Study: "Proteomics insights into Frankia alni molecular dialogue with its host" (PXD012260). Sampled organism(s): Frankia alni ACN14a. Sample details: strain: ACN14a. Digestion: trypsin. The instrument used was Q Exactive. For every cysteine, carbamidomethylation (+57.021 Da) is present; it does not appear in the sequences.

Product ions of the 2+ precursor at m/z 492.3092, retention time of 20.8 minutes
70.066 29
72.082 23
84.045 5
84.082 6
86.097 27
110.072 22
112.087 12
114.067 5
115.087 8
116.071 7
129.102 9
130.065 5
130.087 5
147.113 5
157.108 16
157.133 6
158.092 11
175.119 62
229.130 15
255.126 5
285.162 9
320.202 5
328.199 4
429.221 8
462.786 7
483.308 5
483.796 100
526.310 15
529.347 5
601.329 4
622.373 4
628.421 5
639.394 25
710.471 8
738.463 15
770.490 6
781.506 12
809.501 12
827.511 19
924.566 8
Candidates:
- RGAAVALVAR, probability 99%
Modified residues: none
Calculated mass: 982.6036 Da
Mass error: +0.3 ppm
Share of listed intensity explained: 73%
Cleavages seen: 8 of 9
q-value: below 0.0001
Protein: Clavaldehyde dehydrogenase (cad, Q0RGK7)
Protein's organism: Frankia alni
Stretches of unproven order: none
Peaks accounted for:
y1: 175.119
y5: 529.347
y6: 628.421
y8: 770.490
y9: 827.511
b6: 526.310
b7: 639.394
b7 2+: 320.202
b8: 738.463
b9: 809.501
y1-H2O: 157.108
y1-NH3: 158.092
y2-NH3: 229.130
y3-NH3: 328.199
b7-NH3: 622.373
a8: 710.471
a9: 781.506
prec-H2O 2+: 483.308
prec-NH3 2+: 483.796
V immonium: 72.082
L/I immonium: 86.097
R-NH3 immonium: 112.087